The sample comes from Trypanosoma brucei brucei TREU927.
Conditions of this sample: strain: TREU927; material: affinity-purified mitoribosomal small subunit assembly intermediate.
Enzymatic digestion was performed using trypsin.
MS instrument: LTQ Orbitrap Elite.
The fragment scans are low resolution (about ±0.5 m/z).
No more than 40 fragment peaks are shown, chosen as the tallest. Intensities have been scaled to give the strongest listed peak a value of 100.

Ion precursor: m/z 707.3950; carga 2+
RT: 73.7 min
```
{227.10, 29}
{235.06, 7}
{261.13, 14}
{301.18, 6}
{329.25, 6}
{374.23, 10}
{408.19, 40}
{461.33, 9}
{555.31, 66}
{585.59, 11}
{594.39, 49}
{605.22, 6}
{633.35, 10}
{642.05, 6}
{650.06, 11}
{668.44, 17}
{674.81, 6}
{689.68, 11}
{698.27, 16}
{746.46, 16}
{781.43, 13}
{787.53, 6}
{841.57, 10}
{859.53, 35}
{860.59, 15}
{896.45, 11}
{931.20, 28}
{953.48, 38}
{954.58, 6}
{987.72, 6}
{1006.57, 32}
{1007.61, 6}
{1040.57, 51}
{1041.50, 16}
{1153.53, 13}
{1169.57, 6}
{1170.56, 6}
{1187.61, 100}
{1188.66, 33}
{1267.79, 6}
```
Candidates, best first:
1. ILFSGDLLFFNK [0.99]
Theoretical neutral mass: 1412.7704 Da; Matched intensity: 86%; Cleavages seen: 10 of 11
Annotation: 227.10 is b2; 261.13 is y2; 374.23 is b3; 408.19 is y3; 461.33 is b4; 555.31 is y4; 594.39 is y10²⁺; 633.35 is b6; 642.05 is y11-H2O²⁺; 668.44 is y5; 698.27 is parent-H2O²⁺; 746.46 is b7; 781.43 is y6; 841.57 is b8-H2O; 859.53 is b8; 860.59 is b8 isotope; 896.45 is y7; 953.48 is y8; 954.58 is y8 isotope; 1006.57 is b9; 1007.61 is b9 isotope; 1040.57 is y9; 1041.50 is y9 isotope; 1153.53 is b10; 1169.57 is y10-H2O; 1187.61 is y10; 1188.66 is y10 isotope; 1267.79 is b11